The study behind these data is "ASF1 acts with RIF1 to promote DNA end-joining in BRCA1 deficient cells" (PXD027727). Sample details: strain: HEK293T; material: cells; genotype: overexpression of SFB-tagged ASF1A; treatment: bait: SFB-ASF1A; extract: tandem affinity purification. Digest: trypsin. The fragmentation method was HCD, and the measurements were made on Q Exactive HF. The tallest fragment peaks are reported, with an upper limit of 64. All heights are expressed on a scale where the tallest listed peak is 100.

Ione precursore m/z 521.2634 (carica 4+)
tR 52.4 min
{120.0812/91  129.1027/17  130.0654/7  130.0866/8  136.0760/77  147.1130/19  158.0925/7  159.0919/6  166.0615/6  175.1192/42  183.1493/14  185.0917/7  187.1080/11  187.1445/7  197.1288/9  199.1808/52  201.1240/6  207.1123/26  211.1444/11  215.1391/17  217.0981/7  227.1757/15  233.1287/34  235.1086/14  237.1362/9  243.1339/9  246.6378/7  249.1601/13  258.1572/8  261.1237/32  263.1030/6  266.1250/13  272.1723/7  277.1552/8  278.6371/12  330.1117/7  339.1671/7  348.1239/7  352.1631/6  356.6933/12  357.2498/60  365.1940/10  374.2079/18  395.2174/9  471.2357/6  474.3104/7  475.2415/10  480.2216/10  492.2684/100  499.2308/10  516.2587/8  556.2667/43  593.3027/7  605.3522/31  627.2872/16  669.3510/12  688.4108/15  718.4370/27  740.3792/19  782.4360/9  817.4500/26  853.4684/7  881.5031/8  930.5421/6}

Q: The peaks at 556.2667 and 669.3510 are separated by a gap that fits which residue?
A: Gap of 113.0843 observed, consistent with residue mass 113.0841 for leucine or isoleucine (L/I).

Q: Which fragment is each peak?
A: 175.1192 y1, 556.2667 y4, 278.6371 y4^2, 669.3510 y5, 782.4360 y6, 263.1030 b2, 499.2308 b4, 627.2872 b5, 740.3792 b6, 158.0925 y1-NH3, 258.1572 y2-CH4SO, 395.2174 y3-CH4SO, 492.2684 y4-CH4SO, 246.6378 y4-CH4SO^2, 605.3522 y5-CH4SO, 718.4370 y6-CH4SO, 881.5031 y7-CH4SO, 235.1086 a2, 471.2357 a4, 352.1631 internal DVH, 365.1940 internal VHQ, 374.2079 internal PYL, 480.2216 internal DVHQ, 120.0812 immonium F, 136.0760 immonium Y

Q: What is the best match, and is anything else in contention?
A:
  FDVHQLANDPYLLPHM(ox)R, probability 99%

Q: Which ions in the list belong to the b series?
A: b2, b4, b5 and b6.

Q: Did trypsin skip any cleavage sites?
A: No, none.

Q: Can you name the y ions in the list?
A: y1, y4, y5 and y6.